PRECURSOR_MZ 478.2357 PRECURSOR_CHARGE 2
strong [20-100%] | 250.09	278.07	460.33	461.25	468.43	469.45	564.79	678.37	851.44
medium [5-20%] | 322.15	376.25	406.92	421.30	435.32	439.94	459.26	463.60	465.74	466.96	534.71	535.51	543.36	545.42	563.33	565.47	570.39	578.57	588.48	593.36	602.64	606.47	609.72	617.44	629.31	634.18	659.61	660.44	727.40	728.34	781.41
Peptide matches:
* NYDQLFR (99%)
Mods: none
Theoretical neutral mass: 954.4559 Da
Error: +1.0 ppm
Explained intensity: 45%
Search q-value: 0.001
Source protein: Uncharacterized protein (SAMN02745229_04062, A0A1M6GB80)
Protein positions: 57-63
Species: Butyrivibrio fibrisolvens
Neutral mass: 954.457 Da
Assignments: 322.15 is y2, 435.32 is y3, 563.33 is y4, 678.37 is y5, 421.30 is y6 2+, 278.07 is b2, 634.18 is b5, 781.41 is b6, 250.09 is a2, 469.45 is p-H2O 2+

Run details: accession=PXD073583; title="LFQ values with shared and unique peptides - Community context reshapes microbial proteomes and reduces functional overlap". Cell pellets sonicated, proteins separated by SDS-PAGE with in-gel digestion, or S-Trap plus basic pH reversed-phase fractionation for pairwise pellets; supernatants enriched with StrataClean beads then gel. C18 nanoLC, CID data-dependent MS/MS on LTQ Orbitrap, Velos Pro or Elite. Sample conditions: medium: YCFA medium. Digested with trypsin. Ions fragmented via CID. The fragment scans are low resolution (about ±0.5 m/z).